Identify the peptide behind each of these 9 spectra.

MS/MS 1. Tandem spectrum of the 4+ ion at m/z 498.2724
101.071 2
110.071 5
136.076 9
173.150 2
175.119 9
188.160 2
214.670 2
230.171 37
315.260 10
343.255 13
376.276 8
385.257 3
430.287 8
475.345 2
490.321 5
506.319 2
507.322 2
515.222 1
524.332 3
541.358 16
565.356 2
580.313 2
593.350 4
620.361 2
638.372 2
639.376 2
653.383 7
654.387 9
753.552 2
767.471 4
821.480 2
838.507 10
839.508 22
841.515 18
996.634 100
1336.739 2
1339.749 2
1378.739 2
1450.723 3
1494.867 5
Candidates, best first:
1. [TMT6plex]-ISYVQDENRDPIRR (prob. 90%)
Ion assignments: 230.171 (tag ion) | 541.358 (y4) | 343.255 (b1) | 315.260 (a1) | 136.076 (imm. Y) | 175.119 (y1) | 430.287 (b2) | 593.350 (b3) | 524.332 (y4-17) | 565.356 (a3) | 638.372 (y5-18) | 101.071 (imm. Q) | 515.222 (internal-DENR)

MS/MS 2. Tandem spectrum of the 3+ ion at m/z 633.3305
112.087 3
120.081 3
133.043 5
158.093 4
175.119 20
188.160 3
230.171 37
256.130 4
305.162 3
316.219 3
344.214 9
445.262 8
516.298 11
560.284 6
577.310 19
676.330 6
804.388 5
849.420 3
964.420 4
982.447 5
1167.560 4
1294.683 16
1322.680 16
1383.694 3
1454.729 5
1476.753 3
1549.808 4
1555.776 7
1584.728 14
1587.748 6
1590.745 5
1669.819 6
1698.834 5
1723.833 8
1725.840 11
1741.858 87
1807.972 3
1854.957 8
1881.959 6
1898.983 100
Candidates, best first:
1. [TMT6plex]-NTAC[Carbamidomethyl]QC[Carbamidomethyl]K[TMT6plex]PGTFR (prob. 99%)
Ion assignments: 230.171 (tag ion) | 175.119 (y1) | 577.310 (y5) | 516.298 (b3) | 344.214 (b1) | 445.262 (b2) | 676.330 (b4) | 560.284 (y5-17) | 133.043 (imm. C(cam)) | 804.388 (b5) | 256.130 (internal-PGT) | 964.420 (b6) | 158.093 (y1-17) | 316.219 (a1) | 305.162 (y2-17) | 112.087 (imm. R-17) | 120.081 (imm. F)

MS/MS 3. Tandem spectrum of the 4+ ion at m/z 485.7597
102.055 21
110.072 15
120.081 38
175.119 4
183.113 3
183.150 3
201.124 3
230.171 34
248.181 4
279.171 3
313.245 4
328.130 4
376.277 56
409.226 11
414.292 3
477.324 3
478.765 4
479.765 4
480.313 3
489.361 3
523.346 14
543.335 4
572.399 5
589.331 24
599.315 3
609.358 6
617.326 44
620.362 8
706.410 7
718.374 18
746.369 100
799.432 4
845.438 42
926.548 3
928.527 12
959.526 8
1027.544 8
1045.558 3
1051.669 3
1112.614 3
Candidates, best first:
1. [TMT6plex]-YSHEVLSEENFK[TMT6plex] (prob. 99%)
Ion assignments: 746.369 (b4) | 376.277 (y1) | 617.326 (b3) | 845.438 (b5) | 120.081 (imm. F) | 230.171 (tag ion) | 589.331 (a3) | 102.055 (imm. E) | 718.374 (a4) | 110.072 (imm. H) | 523.346 (y2) | 1027.544 (b7-18) | 620.362 (y3-17) | 479.765 (b6(2+)) | 201.124 (internal-LS) | 599.315 (b3-18) | 1045.558 (b7) | 183.113 (internal-LS-18)

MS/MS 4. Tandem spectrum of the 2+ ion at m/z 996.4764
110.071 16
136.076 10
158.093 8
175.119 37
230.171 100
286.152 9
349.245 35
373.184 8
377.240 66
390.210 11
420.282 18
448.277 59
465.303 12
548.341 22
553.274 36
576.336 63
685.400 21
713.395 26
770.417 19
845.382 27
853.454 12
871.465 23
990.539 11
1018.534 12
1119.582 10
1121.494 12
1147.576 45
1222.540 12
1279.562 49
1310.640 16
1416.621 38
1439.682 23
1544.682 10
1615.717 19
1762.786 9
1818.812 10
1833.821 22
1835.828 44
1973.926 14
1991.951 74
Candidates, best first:
1. [TMT6plex]-FAQHGTFEYEYSQR (prob. 99%)
Ion assignments: 230.171 (tag ion) | 1991.951 (prec) | 377.240 (b1) | 576.336 (b3) | 448.277 (b2) | 1279.562 (y10) | 1147.576 (b8) | 1416.621 (y11) | 175.119 (y1) | 553.274 (y4) | 349.245 (a1) | 845.382 (y6) | 713.395 (b4) | 871.465 (b6) | 1439.682 (b10) | 548.341 (a3) | 685.400 (a4) | 770.417 (b5) | 1615.717 (y13) | 420.282 (a2) | 110.071 (imm. H) | 1310.640 (b9) | 853.454 (b6-18) | 1222.540 (y9) | 1018.534 (b7) | 1121.494 (y8) | 390.210 (y3) | 990.539 (a7) | 1544.682 (y12) | 1119.582 (a8) | 136.076 (imm. Y) | 286.152 (y2-17) | 373.184 (y3-17) | 158.093 (y1-17)

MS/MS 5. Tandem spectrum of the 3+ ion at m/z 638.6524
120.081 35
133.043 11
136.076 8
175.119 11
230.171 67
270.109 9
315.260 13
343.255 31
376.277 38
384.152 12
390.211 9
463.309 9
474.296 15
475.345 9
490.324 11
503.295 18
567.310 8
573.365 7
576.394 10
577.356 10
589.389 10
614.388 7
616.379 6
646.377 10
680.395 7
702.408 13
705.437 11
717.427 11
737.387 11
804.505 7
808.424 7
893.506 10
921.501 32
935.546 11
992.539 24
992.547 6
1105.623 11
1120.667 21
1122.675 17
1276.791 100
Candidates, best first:
1. [TMT6plex]-LFSC[Carbamidomethyl]ANC[Carbamidomethyl]DTILTNR (prob. 99%)
Ion assignments: 230.171 (tag ion) | 120.081 (imm. F) | 343.255 (b1) | 503.295 (y4) | 315.260 (a1) | 490.324 (b2) | 737.387 (b4) | 717.427 (y6) | 133.043 (imm. C(cam)) | 175.119 (y1) | 577.356 (b3) | 390.211 (y3) | 808.424 (b5) | 616.379 (y5)

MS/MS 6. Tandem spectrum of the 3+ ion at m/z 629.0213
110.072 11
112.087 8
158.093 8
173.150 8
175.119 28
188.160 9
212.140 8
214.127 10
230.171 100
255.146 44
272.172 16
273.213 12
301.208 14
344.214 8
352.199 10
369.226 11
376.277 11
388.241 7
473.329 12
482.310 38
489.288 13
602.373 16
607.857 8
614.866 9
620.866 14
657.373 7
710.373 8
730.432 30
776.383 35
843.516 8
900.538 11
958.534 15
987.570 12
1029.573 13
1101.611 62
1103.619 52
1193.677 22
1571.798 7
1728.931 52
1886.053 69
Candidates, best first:
1. [TMT6plex]-NLK[TMT6plex]ETMC[Carbamidomethyl]SSK[TMT6plex] (prob. 90%)
Ion assignments: 230.171 (tag ion) | 376.277 (y1) | 344.214 (b1) | 710.373 (y4)

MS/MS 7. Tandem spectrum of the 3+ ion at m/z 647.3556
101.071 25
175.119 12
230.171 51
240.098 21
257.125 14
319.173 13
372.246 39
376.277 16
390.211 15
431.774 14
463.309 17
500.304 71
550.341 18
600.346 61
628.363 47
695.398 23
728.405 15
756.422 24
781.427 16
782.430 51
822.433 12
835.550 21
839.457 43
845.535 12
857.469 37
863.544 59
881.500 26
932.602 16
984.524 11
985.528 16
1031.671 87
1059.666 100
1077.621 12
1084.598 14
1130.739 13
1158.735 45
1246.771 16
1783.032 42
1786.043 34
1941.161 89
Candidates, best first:
1. [TMT6plex]-AAQQQTVQQQPLAGSR (prob. 99%)
Ion assignments: 500.304 (b3) | 600.346 (y6) | 230.171 (tag ion) | 628.363 (b4) | 839.457 (b6-18) | 372.246 (b2) | 857.469 (b6) | 101.071 (imm. Q) | 756.422 (b5) | 728.405 (y7) | 390.211 (y4) | 1084.598 (b8) | 319.173 (y3) | 175.119 (y1) | 984.524 (y9)

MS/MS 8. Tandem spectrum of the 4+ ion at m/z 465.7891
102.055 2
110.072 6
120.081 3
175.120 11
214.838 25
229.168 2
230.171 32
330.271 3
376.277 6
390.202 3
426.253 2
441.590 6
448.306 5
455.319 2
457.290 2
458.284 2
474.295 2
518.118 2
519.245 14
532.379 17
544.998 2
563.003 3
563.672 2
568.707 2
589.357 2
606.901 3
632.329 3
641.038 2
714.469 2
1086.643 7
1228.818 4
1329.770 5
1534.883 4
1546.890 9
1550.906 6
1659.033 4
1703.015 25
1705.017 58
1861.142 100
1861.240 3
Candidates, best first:
1. [TMT6plex]-C[Carbamidomethyl]ELPK[TMT6plex]LEK[TMT6plex]R (prob. 99%)
Ion assignments: 230.171 (tag ion) | 532.379 (y2) | 519.245 (b2) | 175.120 (y1) | 1086.643 (b5) | 1228.818 (y6) | 390.202 (b1) | 632.329 (b3) | 102.055 (imm. E)

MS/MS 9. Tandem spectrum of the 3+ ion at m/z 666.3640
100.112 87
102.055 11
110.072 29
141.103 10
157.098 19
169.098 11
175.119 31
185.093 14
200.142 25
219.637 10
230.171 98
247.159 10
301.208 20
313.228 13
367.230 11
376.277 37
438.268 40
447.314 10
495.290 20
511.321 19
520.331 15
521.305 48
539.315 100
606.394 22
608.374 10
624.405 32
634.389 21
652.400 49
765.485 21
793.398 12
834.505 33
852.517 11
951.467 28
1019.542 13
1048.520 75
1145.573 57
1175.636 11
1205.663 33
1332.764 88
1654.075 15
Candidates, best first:
1. [TMT6plex]-AHTLLSPPSANNATFAR (prob. 99%)
Ion assignments: 539.315 (b3) | 230.171 (tag ion) | 1048.520 (y10) | 1145.573 (y11) | 652.400 (b4) | 521.305 (b3-18) | 438.268 (b2) | 834.505 (b6-18) | 624.405 (a4) | 175.119 (y1) | 110.072 (imm. H) | 951.467 (y9) | 634.389 (b4-18) | 765.485 (b5) | 301.208 (b1) | 511.321 (a3) | 157.098 (internal-SP-28) | 185.093 (internal-SP) | 793.398 (y7) | 852.517 (b6) | 219.637 (b2(2+))

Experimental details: This one is from Homo sapiens. The protein sample was treated with trypsin for digestion. The instrument in this experiment was Q Exactive HF-X. The software merged each recognised isotope cluster into one peak at charge 1.